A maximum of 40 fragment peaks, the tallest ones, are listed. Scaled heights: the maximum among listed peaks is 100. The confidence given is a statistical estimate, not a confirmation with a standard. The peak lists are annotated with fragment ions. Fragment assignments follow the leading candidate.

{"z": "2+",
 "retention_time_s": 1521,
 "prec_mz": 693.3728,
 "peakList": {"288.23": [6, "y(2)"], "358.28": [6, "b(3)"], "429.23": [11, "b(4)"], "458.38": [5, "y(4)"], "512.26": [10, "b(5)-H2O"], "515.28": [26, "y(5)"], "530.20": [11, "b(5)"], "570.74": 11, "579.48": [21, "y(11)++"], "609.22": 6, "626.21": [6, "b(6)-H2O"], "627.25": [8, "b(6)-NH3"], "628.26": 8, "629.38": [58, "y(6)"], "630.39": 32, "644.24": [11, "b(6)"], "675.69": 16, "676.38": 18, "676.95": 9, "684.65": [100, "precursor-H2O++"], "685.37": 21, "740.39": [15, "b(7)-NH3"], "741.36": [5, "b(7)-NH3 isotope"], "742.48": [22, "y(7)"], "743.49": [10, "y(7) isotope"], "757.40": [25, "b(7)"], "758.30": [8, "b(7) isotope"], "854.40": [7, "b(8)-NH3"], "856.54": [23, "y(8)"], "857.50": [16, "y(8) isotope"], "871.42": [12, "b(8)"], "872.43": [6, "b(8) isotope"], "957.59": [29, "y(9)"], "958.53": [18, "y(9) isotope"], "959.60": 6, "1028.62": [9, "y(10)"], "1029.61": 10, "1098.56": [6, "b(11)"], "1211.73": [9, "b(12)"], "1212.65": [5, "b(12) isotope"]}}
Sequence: LDEATNLNGGLLR [near certain]
Calculated mass: 1384.7310 Da
Precursor mass error: +0.0 ppm
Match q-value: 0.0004
Source protein: Inter-alpha-trypsin inhibitor heavy chain H1 (ITIH1, P19827)
Position in protein: 364-376
Species: Homo sapiens
Precursor neutral mass: 1384.731 Da
Peptide ends: one end was not made by the enzyme
Stretches of unproven order: L1-D2, G10-L11

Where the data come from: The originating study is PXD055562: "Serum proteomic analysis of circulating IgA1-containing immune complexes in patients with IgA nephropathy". Sample organism: Homo sapiens. Recorded for this sample: material: blood serum; extract: monomeric IgA1 fraction. Digestion: trypsin. Acquisition was done on LTQ Orbitrap Velos. Fragments were measured at unit resolution, so match them within 0.5 m/z.